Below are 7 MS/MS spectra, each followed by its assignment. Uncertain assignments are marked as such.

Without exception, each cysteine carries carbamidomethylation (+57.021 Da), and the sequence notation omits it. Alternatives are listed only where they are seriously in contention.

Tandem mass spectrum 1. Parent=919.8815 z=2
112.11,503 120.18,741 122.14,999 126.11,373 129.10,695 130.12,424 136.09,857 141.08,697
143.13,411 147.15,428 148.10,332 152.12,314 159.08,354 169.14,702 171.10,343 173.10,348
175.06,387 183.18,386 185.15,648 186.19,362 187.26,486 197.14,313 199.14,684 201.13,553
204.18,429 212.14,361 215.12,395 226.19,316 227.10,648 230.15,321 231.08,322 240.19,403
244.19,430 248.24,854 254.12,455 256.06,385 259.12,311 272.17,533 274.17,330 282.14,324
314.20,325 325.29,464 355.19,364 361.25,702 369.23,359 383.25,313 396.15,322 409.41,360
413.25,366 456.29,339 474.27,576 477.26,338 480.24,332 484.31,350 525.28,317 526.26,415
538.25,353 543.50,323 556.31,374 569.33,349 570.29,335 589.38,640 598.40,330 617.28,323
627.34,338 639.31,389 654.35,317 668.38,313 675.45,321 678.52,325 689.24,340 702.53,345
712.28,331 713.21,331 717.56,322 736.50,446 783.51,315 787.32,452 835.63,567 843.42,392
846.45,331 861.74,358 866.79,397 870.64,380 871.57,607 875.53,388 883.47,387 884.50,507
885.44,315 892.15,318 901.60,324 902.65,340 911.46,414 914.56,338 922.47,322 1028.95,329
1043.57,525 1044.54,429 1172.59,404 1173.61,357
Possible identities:
1. APSS[+79.9663]DEECFFDLLTK (leaning, 70%)
2. APS[+79.9663]SDEECFFDLLTK (doubtful, 30%)
Same sequence; the site is what is uncertain.
Fragment matches (first sequence): y_1 147.15; y_2 248.24; y_3 361.25; y_4 474.27; y_5 589.38; y_6 736.50; y_7 883.47; y_8 1043.57; y_9 1172.59; y_14(2+) 884.50; b_2 169.14; b_5 538.25; y_1-H2O 129.10; b_6-H3PO4 569.33; a_2 141.08; imm(F) 120.18; y_8 isotope 1044.54; y_9 isotope 1173.61

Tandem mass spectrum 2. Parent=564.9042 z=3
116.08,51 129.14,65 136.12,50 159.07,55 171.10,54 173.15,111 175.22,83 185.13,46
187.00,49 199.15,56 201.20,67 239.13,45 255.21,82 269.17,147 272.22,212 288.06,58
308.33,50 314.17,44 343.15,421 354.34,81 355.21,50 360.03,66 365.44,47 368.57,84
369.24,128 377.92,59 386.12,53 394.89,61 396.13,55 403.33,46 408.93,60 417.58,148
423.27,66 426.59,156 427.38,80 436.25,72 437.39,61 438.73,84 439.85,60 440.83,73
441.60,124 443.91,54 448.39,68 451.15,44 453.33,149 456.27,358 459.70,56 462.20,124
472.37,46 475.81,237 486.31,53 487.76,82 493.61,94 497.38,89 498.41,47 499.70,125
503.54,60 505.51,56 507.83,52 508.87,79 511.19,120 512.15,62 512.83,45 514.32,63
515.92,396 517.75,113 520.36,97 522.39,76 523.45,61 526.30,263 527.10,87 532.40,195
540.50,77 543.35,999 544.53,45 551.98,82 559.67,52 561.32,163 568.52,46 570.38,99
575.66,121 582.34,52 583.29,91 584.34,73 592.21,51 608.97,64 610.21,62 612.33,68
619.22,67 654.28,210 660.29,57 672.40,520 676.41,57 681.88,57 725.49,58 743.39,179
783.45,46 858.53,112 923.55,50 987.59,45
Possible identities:
1. KRSS[+79.9663]S[+79.9663]EDAESLAPR (tentative, 55%)
2. KRS[+79.9663]SS[+79.9663]EDAESLAPR (doubtful, 35%)
3. KRS[+79.9663]S[+79.9663]SEDAESLAPR (doubtful, 10%)
Same sequence; the site is what is uncertain.
Fragment matches (first sequence): y_1 175.22; y_2 272.22; y_3 343.15; y_4 456.27; y_5 543.35; y_6 672.40; y_7 743.39; y_8 858.53; y_9 987.59; b_7(2+) 475.81; b_8(2+) 511.19; b_9(2+) 575.66; b_10(2+) 619.22; y_2-NH3 255.21; y_5-NH3 526.30; y_11-H3PO4(2+) 612.33; b_6-H3PO4(2+) 369.24; b_7-H3PO4(2+) 426.59; b_8-H3PO4(2+) 462.20; b_10-H3PO4(2+) 570.38; precursor-H3PO4(3+) 532.40; y_5-NH3 isotope 527.10; y_5 isotope 544.53

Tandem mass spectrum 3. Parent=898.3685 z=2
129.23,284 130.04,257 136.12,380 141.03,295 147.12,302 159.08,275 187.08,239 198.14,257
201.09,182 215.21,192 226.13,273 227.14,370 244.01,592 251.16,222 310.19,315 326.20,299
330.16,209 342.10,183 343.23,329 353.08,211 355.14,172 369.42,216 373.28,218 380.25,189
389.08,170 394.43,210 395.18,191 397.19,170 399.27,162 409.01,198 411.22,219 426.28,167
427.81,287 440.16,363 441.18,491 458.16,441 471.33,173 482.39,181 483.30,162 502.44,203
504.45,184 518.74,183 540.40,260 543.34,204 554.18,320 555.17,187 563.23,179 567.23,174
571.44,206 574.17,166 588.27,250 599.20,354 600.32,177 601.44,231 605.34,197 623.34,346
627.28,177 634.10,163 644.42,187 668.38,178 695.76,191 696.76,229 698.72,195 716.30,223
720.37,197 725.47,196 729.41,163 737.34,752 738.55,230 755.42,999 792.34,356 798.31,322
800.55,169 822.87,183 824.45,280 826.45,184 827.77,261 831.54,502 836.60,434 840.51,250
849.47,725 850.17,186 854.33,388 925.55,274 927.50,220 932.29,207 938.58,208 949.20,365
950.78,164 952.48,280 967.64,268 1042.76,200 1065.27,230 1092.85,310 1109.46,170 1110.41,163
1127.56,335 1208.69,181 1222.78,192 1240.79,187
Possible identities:
1. QDVDLCLVSS[+79.9663]CEYK (leaning, 80%)
2. QDVDLCLVS[+79.9663]SCEYK (doubtful, 15%)
Same sequence; the site is what is uncertain.
Fragment matches (first sequence): y_1 147.12; y_2 310.19; y_4 599.20; y_7 952.48; b_2 244.01; b_3 343.23; b_4 458.16; y_7-H3PO4 854.33; y_9-H3PO4 1127.56; b_2-H2O 226.13; b_2-NH3 227.14; b_3-NH3 326.20; b_4-H2O 440.16; b_4-NH3 441.18; b_5-NH3 554.18; b_7-H2O 826.45; a_5 543.34; precursor-H3PO4(2+) 849.47; imm(Y) 136.12; y_4 isotope 600.32

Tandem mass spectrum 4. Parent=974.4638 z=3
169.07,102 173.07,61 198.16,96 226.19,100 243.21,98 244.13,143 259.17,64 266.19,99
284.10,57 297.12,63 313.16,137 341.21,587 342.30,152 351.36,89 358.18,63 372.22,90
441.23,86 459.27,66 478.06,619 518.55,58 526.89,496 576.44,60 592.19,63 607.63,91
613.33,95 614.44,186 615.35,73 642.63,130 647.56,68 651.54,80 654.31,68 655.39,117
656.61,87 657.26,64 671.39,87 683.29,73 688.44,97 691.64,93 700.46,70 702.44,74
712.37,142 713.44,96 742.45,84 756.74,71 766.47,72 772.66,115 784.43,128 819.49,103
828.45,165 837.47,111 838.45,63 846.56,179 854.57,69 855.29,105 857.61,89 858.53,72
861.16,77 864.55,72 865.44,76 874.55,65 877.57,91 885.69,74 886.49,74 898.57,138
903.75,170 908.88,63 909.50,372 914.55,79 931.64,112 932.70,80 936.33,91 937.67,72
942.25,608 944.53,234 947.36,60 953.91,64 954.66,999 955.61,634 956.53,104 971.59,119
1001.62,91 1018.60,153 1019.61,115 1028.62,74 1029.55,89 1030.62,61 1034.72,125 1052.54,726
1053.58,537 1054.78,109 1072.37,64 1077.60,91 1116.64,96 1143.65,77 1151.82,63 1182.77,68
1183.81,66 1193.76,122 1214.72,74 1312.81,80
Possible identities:
1. NES[+79.9663]KETLFSPVSIEEVPPRPPS[+79.9663]PPK (tentative, 50%)
2. NESKET[+79.9663]LFSPVSIEEVPPRPPS[+79.9663]PPK (doubtful, 25%)
3. NESKETLFS[+79.9663]PVSIEEVPPRPPS[+79.9663]PPK (doubtful, 20%)
Same sequence; the site is what is uncertain.
Fragment matches (first sequence): y_3 341.21; y_6 702.44; y_9 1052.54; y_9(2+) 526.89; y_10(2+) 576.44; y_16(2+) 903.75; b_8 1029.55; b_12(2+) 700.46; y_8-H3PO4 857.61; y_9-H3PO4 954.66; y_11-H3PO4 1182.77; y_16-H3PO4(2+) 854.57; y_18-H3PO4(2+) 971.59; b_3-H3PO4 313.16; b_4-H3PO4 441.23; b_6-H3PO4 671.39; b_7-H3PO4 784.43; b_7-NH3 865.44; b_9-H3PO4 1018.60; b_11-H3PO4 1214.72; b_12-H3PO4(2+) 651.54; b_16-H3PO4(2+) 886.49; y_2-H2O or b_2-H2O 226.19; b_2 or y_2 244.13; y_9-H3PO4(2+) or y_8(2+) 478.06; y_15(2+) or b_22-H2O(3+) 855.29; precursor-H3PO4(3+) 942.25; y_9-H3PO4 isotope 955.61; b_9-H3PO4 isotope 1019.61; b_8 isotope 1030.62; y_9 isotope 1053.58

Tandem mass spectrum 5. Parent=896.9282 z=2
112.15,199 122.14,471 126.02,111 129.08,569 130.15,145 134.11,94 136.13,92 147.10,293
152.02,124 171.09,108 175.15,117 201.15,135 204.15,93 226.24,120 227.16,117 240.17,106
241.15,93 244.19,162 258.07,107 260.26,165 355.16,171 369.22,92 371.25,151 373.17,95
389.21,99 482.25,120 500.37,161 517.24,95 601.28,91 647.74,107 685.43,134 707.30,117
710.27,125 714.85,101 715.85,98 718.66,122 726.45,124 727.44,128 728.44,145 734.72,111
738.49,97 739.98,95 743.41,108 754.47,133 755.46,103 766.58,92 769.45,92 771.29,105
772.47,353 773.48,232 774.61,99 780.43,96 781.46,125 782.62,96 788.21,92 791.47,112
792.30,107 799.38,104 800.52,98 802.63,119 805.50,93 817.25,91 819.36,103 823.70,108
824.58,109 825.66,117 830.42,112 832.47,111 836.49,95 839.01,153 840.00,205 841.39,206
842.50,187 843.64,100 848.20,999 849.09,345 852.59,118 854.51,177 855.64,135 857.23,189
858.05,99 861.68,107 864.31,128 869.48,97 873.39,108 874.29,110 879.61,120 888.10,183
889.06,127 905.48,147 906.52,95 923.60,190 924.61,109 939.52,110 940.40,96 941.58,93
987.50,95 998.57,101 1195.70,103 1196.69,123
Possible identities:
1. LGAGGGSPEKS[+79.9663]PSAQELK (leaning, 75%)
2. LGAGGGS[+79.9663]PEKSPSAQELK (doubtful, 15%)
3. LGAGGGSPEKSPS[+79.9663]AQELK (doubtful, 10%)
Same sequence; the site is what is uncertain.
Fragment matches (first sequence): y_1 147.10; y_2 260.26; y_3 389.21; y_4 517.24; y_7 772.47; y_8 939.52; y_10 1196.69; b_2 171.09; b_9 726.45; b_10 854.51; y_1-H2O 129.08; y_3-H2O 371.25; y_7-H2O 754.47; y_11-H3PO4 1195.70; b_7-H2O 482.25; b_10-H2O 836.49; b_11-H3PO4 923.60; b_7 or y_4-NH3 500.37; precursor-H3PO4(2+) 848.20; precursor-H2O(2+) 888.10; b_11-H3PO4 isotope 924.61

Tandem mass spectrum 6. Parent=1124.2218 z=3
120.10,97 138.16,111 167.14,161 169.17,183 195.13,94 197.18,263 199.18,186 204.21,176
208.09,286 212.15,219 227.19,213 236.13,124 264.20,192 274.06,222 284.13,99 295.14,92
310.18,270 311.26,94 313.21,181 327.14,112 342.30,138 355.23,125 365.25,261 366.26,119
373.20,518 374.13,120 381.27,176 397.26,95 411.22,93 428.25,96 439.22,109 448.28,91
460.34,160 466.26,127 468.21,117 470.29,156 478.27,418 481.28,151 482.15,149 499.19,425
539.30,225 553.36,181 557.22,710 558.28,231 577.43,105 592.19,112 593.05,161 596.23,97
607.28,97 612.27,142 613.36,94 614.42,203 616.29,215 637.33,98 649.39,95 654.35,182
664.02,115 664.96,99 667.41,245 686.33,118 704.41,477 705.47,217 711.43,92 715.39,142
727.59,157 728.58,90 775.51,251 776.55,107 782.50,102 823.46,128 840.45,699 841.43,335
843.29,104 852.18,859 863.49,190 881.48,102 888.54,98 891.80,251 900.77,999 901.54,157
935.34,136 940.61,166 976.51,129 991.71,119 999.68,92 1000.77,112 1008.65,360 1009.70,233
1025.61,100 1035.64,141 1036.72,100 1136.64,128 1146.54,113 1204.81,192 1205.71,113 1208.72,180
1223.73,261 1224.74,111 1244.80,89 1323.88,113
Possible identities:
1. ILDPNTGEPAPVLSS[+79.9663]PPPADVSTFLAFPSPEK (leaning, 75%)
2. ILDPNTGEPAPVLS[+79.9663]SPPPADVSTFLAFPSPEK (doubtful, 20%)
Same sequence; the site is what is uncertain.
Fragment matches (first sequence): y_3 373.20; y_4 460.34; y_5 557.22; y_6 704.41; y_7 775.51; y_8 888.54; y_9 1035.64; y_10 1136.64; y_11 1223.73; y_16(2+) 852.18; y_17(2+) 900.77; b_2 227.19; b_3 342.30; b_4 439.22; b_5 553.36; b_6 654.35; b_7 711.43; b_8 840.45; b_10 1008.65; b_12 1204.81; y_3-H2O 355.23; y_5-H2O 539.30; b_6-NH3 637.33; b_8-NH3 823.46; a_2 199.18; imm(F) 120.10; y_3 isotope 374.13; y_5 isotope 558.28; y_6 isotope 705.47; y_7 isotope 776.55; b_8 isotope 841.43; b_10 isotope 1009.70; y_9 isotope 1036.72; b_12 isotope 1205.71; y_11 isotope 1224.74

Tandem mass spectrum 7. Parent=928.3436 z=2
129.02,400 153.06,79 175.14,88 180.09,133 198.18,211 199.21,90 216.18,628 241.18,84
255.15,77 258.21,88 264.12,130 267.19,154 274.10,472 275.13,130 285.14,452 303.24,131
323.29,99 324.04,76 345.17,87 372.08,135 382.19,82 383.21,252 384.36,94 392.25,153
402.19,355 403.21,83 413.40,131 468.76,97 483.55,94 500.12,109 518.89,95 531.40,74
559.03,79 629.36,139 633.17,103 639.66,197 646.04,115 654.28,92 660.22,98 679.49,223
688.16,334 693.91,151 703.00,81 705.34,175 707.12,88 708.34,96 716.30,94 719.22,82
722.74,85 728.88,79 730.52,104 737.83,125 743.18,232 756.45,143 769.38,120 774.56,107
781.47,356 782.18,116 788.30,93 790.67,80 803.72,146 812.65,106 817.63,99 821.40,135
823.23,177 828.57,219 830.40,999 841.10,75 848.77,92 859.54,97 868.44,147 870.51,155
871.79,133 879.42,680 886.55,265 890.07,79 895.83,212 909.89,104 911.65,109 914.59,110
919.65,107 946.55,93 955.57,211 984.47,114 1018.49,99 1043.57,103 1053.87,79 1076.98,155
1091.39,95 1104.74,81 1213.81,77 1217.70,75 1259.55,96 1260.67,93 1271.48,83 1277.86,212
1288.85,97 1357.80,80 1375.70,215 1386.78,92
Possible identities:
1. SKS[+79.9663]PPKS[+79.9663]PEEEGAVS[+79.9663]S (fairly confident, 85%)
2. SKS[+79.9663]PPKS[+79.9663]PEEEGAVSS[+79.9663] (doubtful, 10%)
Same sequence; the site is what is uncertain.
Fragment matches (first sequence): y_3 372.08; y_5 500.12; y_6 629.36; y_9 984.47; b_2 216.18; b_3 383.21; b_6 705.34; y_2-H3PO4 175.14; y_2-H2O 255.15; y_3-H3PO4 274.10; y_4-H3PO4 345.17; y_5-H3PO4 402.19; y_6-H3PO4 531.40; y_7-H3PO4 660.22; y_9-H3PO4 886.55; y_13-H3PO4 1375.70; b_2-H2O 198.18; b_3-H3PO4 285.14; b_4-H3PO4 382.19; b_5-H2O 559.03; precursor-H3PO4(2+) 879.42; precursor-H2O(2+) 919.65; b_3 isotope 384.36; y_5-H3PO4 isotope 403.21

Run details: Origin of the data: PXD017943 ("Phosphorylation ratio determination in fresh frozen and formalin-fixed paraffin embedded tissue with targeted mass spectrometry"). Species of origin: Homo sapiens. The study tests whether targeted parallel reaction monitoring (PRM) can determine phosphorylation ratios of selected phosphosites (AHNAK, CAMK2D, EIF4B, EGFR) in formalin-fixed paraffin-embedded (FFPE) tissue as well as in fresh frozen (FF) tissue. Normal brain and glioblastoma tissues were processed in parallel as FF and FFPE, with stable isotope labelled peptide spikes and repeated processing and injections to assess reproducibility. Acquisition was done on Orbitrap Fusion Lumos. Expect fragment mass errors of up to 0.5 m/z.